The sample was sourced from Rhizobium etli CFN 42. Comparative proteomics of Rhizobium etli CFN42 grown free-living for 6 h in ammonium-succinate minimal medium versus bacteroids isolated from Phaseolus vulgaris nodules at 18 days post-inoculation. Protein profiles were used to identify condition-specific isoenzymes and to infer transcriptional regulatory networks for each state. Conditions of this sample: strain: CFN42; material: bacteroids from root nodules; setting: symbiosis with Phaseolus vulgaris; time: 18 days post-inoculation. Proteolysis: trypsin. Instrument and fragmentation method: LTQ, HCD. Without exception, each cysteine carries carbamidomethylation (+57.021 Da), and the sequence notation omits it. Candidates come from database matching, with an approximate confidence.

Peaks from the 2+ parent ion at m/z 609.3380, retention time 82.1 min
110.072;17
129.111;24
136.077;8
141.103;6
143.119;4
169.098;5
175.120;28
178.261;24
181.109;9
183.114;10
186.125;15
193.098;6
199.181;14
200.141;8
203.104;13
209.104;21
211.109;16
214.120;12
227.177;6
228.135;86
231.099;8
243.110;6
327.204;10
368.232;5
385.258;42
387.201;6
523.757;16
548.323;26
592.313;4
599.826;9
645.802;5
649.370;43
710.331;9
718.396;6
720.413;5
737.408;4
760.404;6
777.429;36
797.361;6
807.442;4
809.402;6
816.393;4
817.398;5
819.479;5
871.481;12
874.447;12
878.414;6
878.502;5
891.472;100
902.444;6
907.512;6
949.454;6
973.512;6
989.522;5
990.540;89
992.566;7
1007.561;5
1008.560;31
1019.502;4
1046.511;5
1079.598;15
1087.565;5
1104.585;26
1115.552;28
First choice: INVNQTYPLR
Confidence in the match: very strong
Modified residues: none
Formula: C54H88N16O16
Calculated monoisotopic mass: 1216.6564 Da
Share of listed intensity explained: 60%
Backbone bonds with an ion: 8 of 9
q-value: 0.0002
Source protein: Quinone oxidoreductase protein (qor, Q2K8H2)
Position in protein: 295-304
Precursor neutral mass: 1216.661 Da
Fragment ions: y1 175.120, y3 385.258, y4 548.323, y5 649.370, y6 777.429, y7 891.472, y8 990.540, y9 1104.585, b2 228.135, b3 327.204, y3-NH3 368.232, y6-NH3 760.404, y7-NH3 874.447, y8-NH3 973.512, y9-NH3 1087.565, b2-NH3 211.109, b7-NH3 816.393, a2 200.141, int NV-CO 186.125, int NV 214.120, int NQ 243.110, Imm-Y 136.077